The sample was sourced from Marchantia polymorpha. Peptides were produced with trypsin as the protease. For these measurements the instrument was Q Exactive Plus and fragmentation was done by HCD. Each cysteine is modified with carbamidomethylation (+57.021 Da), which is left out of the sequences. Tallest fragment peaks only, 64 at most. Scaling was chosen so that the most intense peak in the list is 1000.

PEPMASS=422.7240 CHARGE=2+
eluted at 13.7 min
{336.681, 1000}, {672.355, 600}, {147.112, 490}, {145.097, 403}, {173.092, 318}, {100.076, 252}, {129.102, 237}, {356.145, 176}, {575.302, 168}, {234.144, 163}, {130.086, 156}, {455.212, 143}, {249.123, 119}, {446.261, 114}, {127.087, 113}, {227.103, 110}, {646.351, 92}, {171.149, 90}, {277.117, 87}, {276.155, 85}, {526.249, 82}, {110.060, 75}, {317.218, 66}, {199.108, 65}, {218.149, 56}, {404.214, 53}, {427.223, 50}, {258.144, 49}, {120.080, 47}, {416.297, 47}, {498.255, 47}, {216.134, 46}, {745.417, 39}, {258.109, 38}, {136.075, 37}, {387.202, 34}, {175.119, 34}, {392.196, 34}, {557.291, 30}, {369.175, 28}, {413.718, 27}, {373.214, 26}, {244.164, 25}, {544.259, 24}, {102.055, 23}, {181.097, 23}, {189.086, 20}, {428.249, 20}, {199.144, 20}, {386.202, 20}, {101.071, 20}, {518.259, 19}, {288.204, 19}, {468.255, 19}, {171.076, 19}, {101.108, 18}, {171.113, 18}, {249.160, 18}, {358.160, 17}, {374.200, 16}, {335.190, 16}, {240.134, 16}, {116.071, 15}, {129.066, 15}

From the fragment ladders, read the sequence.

The precursor at m/z 422.7240 with charge 2+ has a neutral mass of 843.433 Da.

y ladder, starting at 19.018 for water plus a proton, read from the C-terminus:
y1 147.112: +128.094 = K
y2 218.149: +71.037 = A
y3 317.218: +99.069 = V
y4 446.261: +129.043 = E
y5 575.302: +129.041 = E
y6 672.355: +97.053 = P
Between the last y ion and the whole peptide (MH+): 172.09 = a gap that may be A + T (this step gives no order)

Combined: [172.09 Da]PEEVAK. These steps give only the mass of each gap.

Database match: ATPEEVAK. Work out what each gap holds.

172.09 Da is AT, whose residues add up to 172.085.
The peptide's calculated mass is 843.434 Da.

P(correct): 99%
Peaks accounted for: y1 +K 147.112, y2 +A 218.149, y3 +V 317.218, y4 +E 446.261, y5 +E 575.302, y6 +P 672.355, y6^2 336.681, y7^2 +T 387.202, b2 +AT 173.092, y1-H2O 129.102, y1-NH3 130.086, y4-H2O 428.249, y5-H2O 557.291, a2 145.097, prec-H2O^2 413.718, internal VA 171.113, internal TP-H2O 181.097, internal TP 199.108, internal PE 227.103, internal PEE 356.145, internal EEV 358.160, internal PEEV 455.212, internal PEEVA 526.249, imm K 101.108, imm E 102.055